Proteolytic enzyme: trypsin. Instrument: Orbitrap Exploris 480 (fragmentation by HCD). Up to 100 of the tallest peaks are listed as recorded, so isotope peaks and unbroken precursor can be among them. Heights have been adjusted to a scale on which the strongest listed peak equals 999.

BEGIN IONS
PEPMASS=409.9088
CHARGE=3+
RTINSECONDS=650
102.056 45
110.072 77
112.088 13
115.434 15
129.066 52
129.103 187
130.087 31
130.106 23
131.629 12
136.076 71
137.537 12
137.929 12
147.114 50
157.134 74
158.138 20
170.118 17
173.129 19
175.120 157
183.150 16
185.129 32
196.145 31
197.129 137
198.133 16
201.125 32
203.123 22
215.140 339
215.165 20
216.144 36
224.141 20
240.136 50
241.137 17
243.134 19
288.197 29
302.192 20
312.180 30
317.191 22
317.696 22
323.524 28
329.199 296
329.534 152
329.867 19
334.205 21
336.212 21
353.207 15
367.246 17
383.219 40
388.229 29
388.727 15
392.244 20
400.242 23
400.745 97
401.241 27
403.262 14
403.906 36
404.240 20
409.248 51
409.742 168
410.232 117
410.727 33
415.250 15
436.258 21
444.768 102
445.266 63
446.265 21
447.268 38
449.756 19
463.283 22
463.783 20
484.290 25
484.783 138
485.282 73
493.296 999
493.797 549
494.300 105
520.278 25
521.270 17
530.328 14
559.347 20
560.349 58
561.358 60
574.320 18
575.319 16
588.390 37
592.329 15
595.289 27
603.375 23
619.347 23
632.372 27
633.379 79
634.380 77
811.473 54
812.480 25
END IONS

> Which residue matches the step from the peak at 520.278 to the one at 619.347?
The gap is 99.069, which matches valine (V), residue mass 99.068.

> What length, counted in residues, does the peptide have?
The peptide has 10 residues.

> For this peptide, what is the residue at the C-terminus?
That is arginine (R).

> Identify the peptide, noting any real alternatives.
EIPLRVHAHR, probability 99%

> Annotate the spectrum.
a1 (102.056), Imm-H (110.072), Imm-R-NH3 (112.088), y1 (175.120), a2 (215.140), a2 iso1 (216.144), b2 (243.134), y2 (312.180), y8+++ (329.199), y8+++ iso1 (329.534), y8+++ iso2 (329.867), internal-PLR (367.246), y3 (383.219), y6++ (388.229), y6++ iso1 (388.727), precursor-H2O+++ (403.906), precursor-H2O+++ iso1 (404.240), y7-NH3++ (436.258), y7++ (444.768), y7++ iso1 (445.266), y8-NH3++ (484.783), y8-NH3++ iso1 (485.282), y8++ (493.296), y8++ iso1 (493.797), y8++ iso2 (494.300), y4 (520.278), internal-PLRVH (603.375), y5 (619.347)